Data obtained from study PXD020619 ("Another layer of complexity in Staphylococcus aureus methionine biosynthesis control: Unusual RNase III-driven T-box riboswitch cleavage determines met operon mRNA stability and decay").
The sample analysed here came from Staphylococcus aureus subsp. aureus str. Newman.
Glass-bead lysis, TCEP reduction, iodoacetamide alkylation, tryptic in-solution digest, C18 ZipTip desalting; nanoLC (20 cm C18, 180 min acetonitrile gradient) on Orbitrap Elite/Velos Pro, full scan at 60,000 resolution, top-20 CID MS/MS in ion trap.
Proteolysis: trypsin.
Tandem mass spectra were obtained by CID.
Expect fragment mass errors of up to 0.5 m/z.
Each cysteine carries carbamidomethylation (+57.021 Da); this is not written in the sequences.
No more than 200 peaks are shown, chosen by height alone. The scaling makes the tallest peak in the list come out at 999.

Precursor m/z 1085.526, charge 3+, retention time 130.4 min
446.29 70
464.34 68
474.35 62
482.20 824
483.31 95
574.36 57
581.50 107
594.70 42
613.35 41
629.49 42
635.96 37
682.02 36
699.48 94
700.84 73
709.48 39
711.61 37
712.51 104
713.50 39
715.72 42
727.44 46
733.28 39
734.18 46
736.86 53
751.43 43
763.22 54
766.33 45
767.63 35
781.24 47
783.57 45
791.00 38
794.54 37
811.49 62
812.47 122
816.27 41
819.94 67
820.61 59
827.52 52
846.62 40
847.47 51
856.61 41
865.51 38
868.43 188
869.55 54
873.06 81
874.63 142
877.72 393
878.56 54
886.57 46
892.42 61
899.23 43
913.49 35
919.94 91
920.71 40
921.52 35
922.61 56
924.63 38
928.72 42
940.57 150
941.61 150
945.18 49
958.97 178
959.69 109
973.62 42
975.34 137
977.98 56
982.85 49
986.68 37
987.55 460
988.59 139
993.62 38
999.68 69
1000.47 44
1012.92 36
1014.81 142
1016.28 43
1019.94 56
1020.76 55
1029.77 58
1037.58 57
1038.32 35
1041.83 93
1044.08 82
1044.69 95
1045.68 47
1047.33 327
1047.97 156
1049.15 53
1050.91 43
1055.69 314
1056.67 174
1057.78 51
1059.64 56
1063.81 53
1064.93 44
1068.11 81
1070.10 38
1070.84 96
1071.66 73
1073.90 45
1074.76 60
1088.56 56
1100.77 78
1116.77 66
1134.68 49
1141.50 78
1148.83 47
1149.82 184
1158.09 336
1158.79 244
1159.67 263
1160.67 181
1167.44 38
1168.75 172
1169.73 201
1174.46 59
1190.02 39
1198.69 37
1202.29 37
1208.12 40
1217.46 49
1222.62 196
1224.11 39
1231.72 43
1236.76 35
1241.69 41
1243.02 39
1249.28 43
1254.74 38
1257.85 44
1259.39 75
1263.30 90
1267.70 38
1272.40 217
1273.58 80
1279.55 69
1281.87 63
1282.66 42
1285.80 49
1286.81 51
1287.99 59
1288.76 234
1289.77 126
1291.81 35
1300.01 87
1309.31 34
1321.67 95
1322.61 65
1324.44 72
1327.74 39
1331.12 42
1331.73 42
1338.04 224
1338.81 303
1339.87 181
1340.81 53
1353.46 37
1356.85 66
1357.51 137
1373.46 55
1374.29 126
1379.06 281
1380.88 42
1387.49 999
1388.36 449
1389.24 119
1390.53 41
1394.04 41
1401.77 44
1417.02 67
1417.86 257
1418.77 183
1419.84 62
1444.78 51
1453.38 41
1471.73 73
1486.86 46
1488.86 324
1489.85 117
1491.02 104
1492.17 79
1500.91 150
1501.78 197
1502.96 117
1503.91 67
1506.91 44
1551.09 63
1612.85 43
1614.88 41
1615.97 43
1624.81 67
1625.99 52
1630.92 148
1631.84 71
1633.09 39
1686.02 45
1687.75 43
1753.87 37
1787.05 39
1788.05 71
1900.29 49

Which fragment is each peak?
482.20	y_4
581.50	y_5 +V
712.51	y_6 +M
811.49	y_7 +V
940.57	y_8 +E
1055.69	y_9 +D
1168.75	y_10 +I
1281.87	y_11 +L
1338.81	y_12 +G
1501.78	y_13 +Y
1630.92	y_14 +E
1047.33	y_27+++
613.35	b_5
727.44	b_6 +N
874.63	b_7 +F
1088.56	b_9 +LT
1159.67	b_10 +A
1288.76	b_11 +E
1417.86	b_12 +E
1488.86	b_13 +A
1624.81	b_14 +K(+8.01)
1753.87	b_15 +E
877.72	b_15++
958.97	b_16++ +Y
1044.08	b_18++ +GL
1158.09	b_20++ +ID
1222.62	b_21++ +E
1272.40	b_22++ +V
1338.04	b_23++ +M
1387.49	b_24++ +V
1263.30	b_22-H2O++
699.48	a_6 or y_18+++
919.94	y_16++ or y_24+++
975.34	y_17-H2O++ or y_25+++
987.55	b_8 or b_17++
1321.67	y_23++ or y_12-NH3
483.31	y_4 13C
713.50	y_6 13C
1056.67	y_9 13C
1160.67	b_10 13C
1289.77	b_11 13C
1339.87	y_12 13C
1418.77	b_12 13C
1489.85	b_13 13C
1502.96	y_13 13C
1625.99	b_14 13C
1631.84	y_14 13C

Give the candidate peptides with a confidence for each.
DTDR(+10.01)DNFLTAEEAK(+8.01)EYGLIDEVMVPETK(+8.01) 99%

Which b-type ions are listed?
b5, b6, b7, b9, b10, b11, b12, b13, b14, b15, b16, b18, b20, b21, b22, b23 and b24.

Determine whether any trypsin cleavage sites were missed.
None were missed.

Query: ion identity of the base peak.
Peak m/z 1387.49 -> b_24++: the first 24 residues (DTDRDNFLTAEEAKEYGLIDEVMV), charge 2+.

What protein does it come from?
ATP-dependent Clp protease proteolytic subunit (clpP, A6QF76), residues 168 to 195.